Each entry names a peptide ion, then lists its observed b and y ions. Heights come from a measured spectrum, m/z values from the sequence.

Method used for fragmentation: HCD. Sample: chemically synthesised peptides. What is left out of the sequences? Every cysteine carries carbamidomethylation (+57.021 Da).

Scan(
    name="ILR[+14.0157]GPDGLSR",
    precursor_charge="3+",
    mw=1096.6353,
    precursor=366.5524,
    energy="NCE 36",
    ions={723.415: (14, "b7"), 701.358: (51, "y7"), 666.393: (9, "b6"), 644.336: (11, "y6"), 547.283: (23, "y5"), 492.783: (78, "y9²⁺"), 454.314: (9, "b4"), 436.241: (24, "y8²⁺"), 432.257: (100, "y4"), 397.292: (6, "b3"), 375.235: (8, "y3"), 322.672: (4, "y6²⁺"), 262.151: (39, "y2"), 227.175: (3, "b2"), 199.150: (2, "b3²⁺"), 175.119: (54, "y1")}
)

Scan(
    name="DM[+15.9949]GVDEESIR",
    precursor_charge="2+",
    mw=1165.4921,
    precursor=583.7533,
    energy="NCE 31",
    ions={904.437: (100, "y8"), 847.416: (17, "y7"), 748.347: (83, "y6"), 633.320: (23, "y5"), 526.240: (4, "y9²⁺"), 504.278: (14, "y4"), 419.159: (6, "b4"), 375.235: (11, "y3"), 320.091: (24, "b3"), 288.203: (3, "y2"), 263.070: (35, "b2"), 175.119: (14, "y1")}
)

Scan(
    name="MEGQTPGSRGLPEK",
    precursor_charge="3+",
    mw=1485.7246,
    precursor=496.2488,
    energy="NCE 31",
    ions={1041.569: (11, "y10"), 940.521: (50, "y9"), 843.468: (4, "y8"), 678.349: (65, "y13²⁺"), 613.828: (100, "y12²⁺"), 585.317: (4, "y11²⁺"), 557.769: (1, "b11²⁺"), 521.288: (31, "y10²⁺"), 470.764: (53, "y9²⁺"), 446.170: (2, "b4"), 422.238: (1, "y8²⁺"), 373.208: (26, "y3"), 318.112: (4, "b3"), 276.155: (2, "y2"), 261.090: (31, "b2"), 147.113: (17, "y1")}
)

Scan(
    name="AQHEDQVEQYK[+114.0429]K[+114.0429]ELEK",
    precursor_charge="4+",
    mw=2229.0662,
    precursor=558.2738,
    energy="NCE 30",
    ions={1165.621: (11, "y7"), 1002.558: (15, "y6"), 937.401: (7, "b8"), 808.358: (25, "b7"), 761.399: (41, "y10²⁺"), 760.420: (43, "y5"), 711.865: (52, "y9²⁺"), 709.290: (100, "b6"), 677.664: (5, "y14³⁺"), 647.344: (18, "y8²⁺"), 583.314: (41, "y7²⁺"), 581.231: (31, "b5"), 550.621: (6, "y11³⁺"), 533.233: (3, "b9²⁺"), 518.282: (22, "y4"), 501.783: (15, "y6²⁺"), 469.204: (6, "b8²⁺"), 466.204: (12, "b4"), 404.683: (7, "b7²⁺"), 389.239: (21, "y3"), 355.149: (24, "b6²⁺"), 337.162: (11, "b3"), 291.119: (17, "b5²⁺"), 276.155: (23, "y2"), 200.103: (8, "b2"), 147.113: (31, "y1")}
)

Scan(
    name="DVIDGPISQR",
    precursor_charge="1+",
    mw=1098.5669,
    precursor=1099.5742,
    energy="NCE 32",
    ions={984.547: (12, "y9"), 772.395: (1, "y7"), 657.368: (100, "y6"), 600.346: (1, "y5"), 500.235: (1, "b5"), 390.210: (1, "y3"), 175.119: (7, "y1")}
)

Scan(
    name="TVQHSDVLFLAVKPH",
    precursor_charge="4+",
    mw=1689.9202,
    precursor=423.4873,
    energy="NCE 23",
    ions={1027.521: (10, "b9"), 880.452: (22, "b8"), 811.482: (20, "y7"), 767.368: (15, "b7"), 681.880: (20, "y12²⁺"), 668.300: (9, "b6"), 664.414: (47, "y6"), 613.351: (24, "y11²⁺"), 569.835: (4, "y10²⁺"), 551.330: (100, "y5"), 530.631: (84, "y14³⁺"), 514.264: (9, "b9²⁺"), 512.321: (8, "y9²⁺"), 497.609: (91, "y13³⁺"), 480.293: (48, "y4"), 466.241: (3, "b4"), 462.787: (20, "y8²⁺"), 454.922: (17, "y12³⁺"), 440.730: (6, "b8²⁺"), 409.236: (3, "y11³⁺"), 406.245: (35, "y7²⁺"), 384.188: (4, "b7²⁺"), 381.224: (20, "y3"), 334.654: (4, "b6²⁺"), 332.711: (39, "y6²⁺"), 308.860: (3, "y8³⁺"), 276.169: (26, "y5²⁺"), 253.130: (45, "y2"), 240.650: (9, "y4²⁺"), 233.624: (3, "b4²⁺"), 201.123: (37, "b2"), 156.077: (10, "y1")}
)

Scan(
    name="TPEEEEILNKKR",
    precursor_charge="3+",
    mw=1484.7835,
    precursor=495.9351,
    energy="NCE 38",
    ions={1287.690: (6, "y10"), 1158.648: (9, "y9"), 1029.605: (15, "y8"), 900.562: (20, "y7"), 828.362: (3, "b7"), 771.520: (28, "y6"), 715.278: (14, "b6"), 692.875: (22, "y11²⁺"), 658.436: (86, "y5"), 644.349: (47, "y10²⁺"), 586.235: (11, "b5"), 579.828: (40, "y9²⁺"), 545.352: (100, "y4"), 515.306: (18, "y8²⁺"), 457.193: (8, "b4"), 450.785: (12, "y7²⁺"), 431.309: (30, "y3"), 386.264: (16, "y6²⁺"), 329.722: (20, "y5²⁺"), 328.150: (8, "b3"), 303.214: (29, "y2"), 273.180: (12, "y4²⁺"), 199.108: (55, "b2"), 175.119: (49, "y1")}
)

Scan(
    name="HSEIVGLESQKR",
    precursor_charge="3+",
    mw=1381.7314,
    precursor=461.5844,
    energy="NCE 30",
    ions={1029.605: (2, "y9"), 916.521: (13, "y8"), 865.441: (5, "b8"), 817.453: (69, "y7"), 760.431: (16, "y6"), 736.399: (18, "b7"), 647.347: (100, "y5"), 623.315: (94, "b6"), 579.828: (7, "y10²⁺"), 566.293: (14, "b5"), 518.305: (89, "y4"), 515.306: (6, "y9²⁺"), 467.225: (84, "b4"), 458.764: (15, "y8²⁺"), 431.272: (14, "y3"), 409.230: (29, "y7²⁺"), 380.719: (14, "y6²⁺"), 368.703: (2, "b7²⁺"), 354.141: (27, "b3"), 324.177: (14, "y5²⁺"), 312.161: (8, "b6²⁺"), 303.214: (11, "y2"), 283.650: (7, "b5²⁺"), 259.656: (21, "y4²⁺"), 225.098: (21, "b2"), 216.140: (1, "y3²⁺"), 175.119: (17, "y1")}
)

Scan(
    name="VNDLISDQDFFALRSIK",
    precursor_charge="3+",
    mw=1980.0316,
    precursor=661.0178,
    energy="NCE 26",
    ions={1426.733: (1, "y12"), 1096.615: (2, "y9"), 981.588: (4, "y8"), 941.489: (43, "y16²⁺"), 884.467: (77, "y15²⁺"), 834.520: (3, "y7"), 826.954: (33, "y14²⁺"), 770.412: (93, "y13²⁺"), 713.870: (100, "y12²⁺"), 687.451: (3, "y6"), 670.354: (9, "y11²⁺"), 616.414: (2, "y5"), 612.840: (7, "y10²⁺"), 555.314: (4, "b5"), 503.330: (2, "y4"), 491.298: (2, "y8²⁺"), 442.230: (13, "b4"), 347.229: (1, "y3"), 329.146: (32, "b3"), 214.119: (19, "b2"), 147.113: (3, "y1")}
)

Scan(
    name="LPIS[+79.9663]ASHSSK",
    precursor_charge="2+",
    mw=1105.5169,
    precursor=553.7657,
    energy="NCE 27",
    ions={993.440: (6, "y9"), 960.419: (1, "b9"), 896.387: (7, "y8"), 786.355: (2, "b7"), 783.303: (12, "y7"), 616.305: (5, "y6"), 562.264: (1, "b5"), 545.268: (19, "y5"), 497.224: (100, "y9²⁺"), 480.713: (1, "b9²⁺"), 458.236: (3, "y4"), 324.228: (4, "b3"), 321.177: (7, "y3"), 234.145: (5, "y2"), 211.144: (16, "b2"), 147.113: (3, "y1")}
)